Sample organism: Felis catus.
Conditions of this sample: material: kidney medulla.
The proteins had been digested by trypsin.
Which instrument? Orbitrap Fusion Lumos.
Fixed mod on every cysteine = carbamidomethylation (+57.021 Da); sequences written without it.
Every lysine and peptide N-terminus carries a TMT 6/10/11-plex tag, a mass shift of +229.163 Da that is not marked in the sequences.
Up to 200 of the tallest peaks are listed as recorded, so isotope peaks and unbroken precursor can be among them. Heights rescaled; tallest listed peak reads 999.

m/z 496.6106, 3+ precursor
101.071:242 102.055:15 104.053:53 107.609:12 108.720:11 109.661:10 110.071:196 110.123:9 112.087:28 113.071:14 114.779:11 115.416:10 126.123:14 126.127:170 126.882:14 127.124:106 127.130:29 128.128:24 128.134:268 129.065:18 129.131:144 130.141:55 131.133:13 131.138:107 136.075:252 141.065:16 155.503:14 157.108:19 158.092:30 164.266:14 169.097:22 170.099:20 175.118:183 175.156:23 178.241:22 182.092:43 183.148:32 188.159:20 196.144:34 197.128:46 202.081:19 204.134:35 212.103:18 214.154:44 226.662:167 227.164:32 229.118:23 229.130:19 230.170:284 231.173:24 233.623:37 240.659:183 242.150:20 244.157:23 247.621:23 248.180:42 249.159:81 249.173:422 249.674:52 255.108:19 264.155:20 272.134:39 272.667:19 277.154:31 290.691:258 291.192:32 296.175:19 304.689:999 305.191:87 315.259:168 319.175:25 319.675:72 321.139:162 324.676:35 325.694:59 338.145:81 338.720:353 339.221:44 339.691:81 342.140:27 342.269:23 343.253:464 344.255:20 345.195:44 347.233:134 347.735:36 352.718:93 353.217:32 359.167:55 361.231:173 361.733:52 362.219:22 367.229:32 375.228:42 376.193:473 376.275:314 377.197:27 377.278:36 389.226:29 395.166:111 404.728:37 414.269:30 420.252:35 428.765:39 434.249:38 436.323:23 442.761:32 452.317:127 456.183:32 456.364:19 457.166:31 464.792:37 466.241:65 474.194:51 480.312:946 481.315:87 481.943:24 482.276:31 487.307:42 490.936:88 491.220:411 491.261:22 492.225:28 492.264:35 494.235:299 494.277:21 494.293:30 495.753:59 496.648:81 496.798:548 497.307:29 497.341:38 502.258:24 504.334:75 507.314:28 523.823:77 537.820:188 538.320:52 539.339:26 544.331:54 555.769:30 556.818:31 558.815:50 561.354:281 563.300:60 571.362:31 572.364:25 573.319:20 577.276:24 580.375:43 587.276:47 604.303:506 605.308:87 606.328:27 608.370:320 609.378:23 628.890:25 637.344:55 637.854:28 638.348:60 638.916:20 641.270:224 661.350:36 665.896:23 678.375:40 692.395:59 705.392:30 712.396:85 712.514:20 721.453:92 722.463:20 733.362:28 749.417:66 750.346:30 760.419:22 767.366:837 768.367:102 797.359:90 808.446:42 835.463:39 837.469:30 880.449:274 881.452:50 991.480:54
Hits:
  IHQLYLDSNR	0.99
Error: +0.3 ppm
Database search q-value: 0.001
Protein's organism: Felis catus
Order not shown by the fragments: S8-N9
Fragment assignments: 175.118 y1; 376.193 y3; 491.220 y4; 604.303 y5; 767.366 y6; 880.449 y7; 343.253 b1; 480.312 b2; 240.659 b2(2+); 608.370 b3; 304.689 b3(2+); 721.453 b4; 361.231 b4(2+); 442.761 b5(2+); 556.818 b7(2+); 157.108 y1-18; 158.092 y1-17; 272.134 y2-17; 359.167 y3-17; 474.194 y4-17; 587.276 y5-17; 750.346 y6-17; 991.480 y8-17; 296.175 b3-17(2+); 352.718 b4-17(2+); 434.249 b5-17(2+); 315.259 a1; 452.317 a2; 580.375 a3; 490.936 p-17(3+); 202.081 internal SN; 214.154 internal QL-28; 229.118 internal LD; 242.150 internal QL; 249.159 internal LY-28; 277.154 internal LY; 101.071 immonium Q; 110.071 immonium H; 112.087 immonium R-17; 136.075 immonium Y; 230.170 whole tag; 126.123 reporter ion; 126.127 reporter ion; 127.124 reporter ion; 127.130 reporter ion; 128.128 reporter ion; 128.134 reporter ion; 129.131 reporter ion; 130.141 reporter ion; 131.133 reporter ion; 131.138 reporter ion; 231.173 whole tag iso1; 305.191 b3(2+) iso1; 344.255 b1 iso1; 353.217 b4-17(2+) iso1; 361.733 b4(2+) iso1; 377.197 y3 iso1; 481.315 b2 iso1; 492.225 y4 iso1; 605.308 y5 iso1; 609.378 b3 iso1; 768.367 y6 iso1; 881.452 y7 iso1